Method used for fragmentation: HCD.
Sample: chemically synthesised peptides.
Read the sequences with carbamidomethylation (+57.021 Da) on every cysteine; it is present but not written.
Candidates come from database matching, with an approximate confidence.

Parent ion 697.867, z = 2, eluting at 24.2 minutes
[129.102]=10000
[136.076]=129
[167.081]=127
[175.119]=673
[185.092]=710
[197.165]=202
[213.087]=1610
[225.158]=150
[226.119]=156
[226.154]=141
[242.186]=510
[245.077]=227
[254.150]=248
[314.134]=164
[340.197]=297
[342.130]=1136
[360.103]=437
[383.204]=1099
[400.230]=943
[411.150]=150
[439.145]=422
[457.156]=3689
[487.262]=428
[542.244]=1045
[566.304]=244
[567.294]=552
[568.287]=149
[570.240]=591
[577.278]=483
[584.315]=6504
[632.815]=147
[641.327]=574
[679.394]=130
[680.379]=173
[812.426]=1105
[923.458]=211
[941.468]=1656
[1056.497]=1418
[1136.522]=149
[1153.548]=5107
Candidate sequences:
- IKPDEDLPSPGAR (0.99)
Mods: none | Molecular formula: C60H99N17O21 | Theoretical neutral mass: 1393.7201 Da | Measured neutral mass: 1393.719 Da | Stretches of unproven order: D6-L7, P10-A12
Ion assignments:
[129.102]=10000 unknown
[136.076]=129 unknown
[167.081]=127 int PS-H2O
[175.119]=673 y1
[185.092]=710 int PS
[197.165]=202 unknown
[213.087]=1610 int PD
[225.158]=150 b2-NH3
[226.119]=156 int PGA
[226.154]=141 int KP
[242.186]=510 b2
[245.077]=227 int DE
[254.150]=248 unknown
[314.134]=164 unknown
[340.197]=297 y7-H2O^2+
[342.130]=1136 int PDE
[360.103]=437 int DED
[383.204]=1099 y4-NH3
[400.230]=943 y4
[411.150]=150 unknown
[439.145]=422 unknown
[457.156]=3689 int PDED
[487.262]=428 y5
[542.244]=1045 unknown
[566.304]=244 y6-H2O
[567.294]=552 y6-NH3
[568.287]=149 unknown
[570.240]=591 int PDEDL
[577.278]=483 y11^2+
[584.315]=6504 y6
[632.815]=147 y12-NH3^2+
[641.327]=574 y12^2+
[679.394]=130 y7-H2O
[680.379]=173 y7-NH3
[812.426]=1105 y8
[923.458]=211 y9-H2O
[941.468]=1656 y9
[1056.497]=1418 y10
[1136.522]=149 y11-NH3
[1153.548]=5107 y11